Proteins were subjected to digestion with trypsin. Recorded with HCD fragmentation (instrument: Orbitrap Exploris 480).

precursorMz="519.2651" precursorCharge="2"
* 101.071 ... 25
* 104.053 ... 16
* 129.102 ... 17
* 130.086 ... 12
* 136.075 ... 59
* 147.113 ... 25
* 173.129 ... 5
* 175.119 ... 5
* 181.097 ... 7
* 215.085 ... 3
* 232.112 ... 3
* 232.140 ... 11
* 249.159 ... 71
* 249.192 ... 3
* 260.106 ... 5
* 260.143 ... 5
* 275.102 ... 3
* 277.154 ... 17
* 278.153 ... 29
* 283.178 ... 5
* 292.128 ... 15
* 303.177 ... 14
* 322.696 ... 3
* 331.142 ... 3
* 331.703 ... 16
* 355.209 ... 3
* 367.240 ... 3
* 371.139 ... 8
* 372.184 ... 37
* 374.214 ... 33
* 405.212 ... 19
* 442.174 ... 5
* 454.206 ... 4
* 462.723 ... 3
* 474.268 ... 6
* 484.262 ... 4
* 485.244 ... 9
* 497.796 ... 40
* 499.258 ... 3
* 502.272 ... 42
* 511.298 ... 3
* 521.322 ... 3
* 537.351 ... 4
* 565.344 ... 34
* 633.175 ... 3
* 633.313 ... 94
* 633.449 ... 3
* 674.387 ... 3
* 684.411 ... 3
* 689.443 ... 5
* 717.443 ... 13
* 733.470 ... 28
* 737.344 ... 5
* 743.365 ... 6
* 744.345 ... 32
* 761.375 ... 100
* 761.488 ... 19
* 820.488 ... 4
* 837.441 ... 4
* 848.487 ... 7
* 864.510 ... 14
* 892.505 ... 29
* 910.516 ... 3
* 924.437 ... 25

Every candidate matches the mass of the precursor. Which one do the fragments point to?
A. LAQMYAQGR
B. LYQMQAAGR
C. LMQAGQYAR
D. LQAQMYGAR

B = LYQMQAAGR. The number of matched b and y ions is 4 for A, 11 for B, 3 for C and 4 for D.

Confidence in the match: very strong, 99%
Peaks accounted for: y1 175.119, y2 232.140, y3 303.177, y4 374.214, y5 502.272, y6 633.313, y7 761.375, y8 924.437, y8++ 462.723, b2 277.154, b3 405.212, y5-NH3 485.244, y7-NH3 744.345, y8-NH3++ 454.206, a2 249.159, internal-QM-CO 232.112, internal-QM 260.106, internal-YQ 292.128, internal-MQA 331.142, Imm-Q 101.071, Imm-M 104.053, Imm-Y 136.075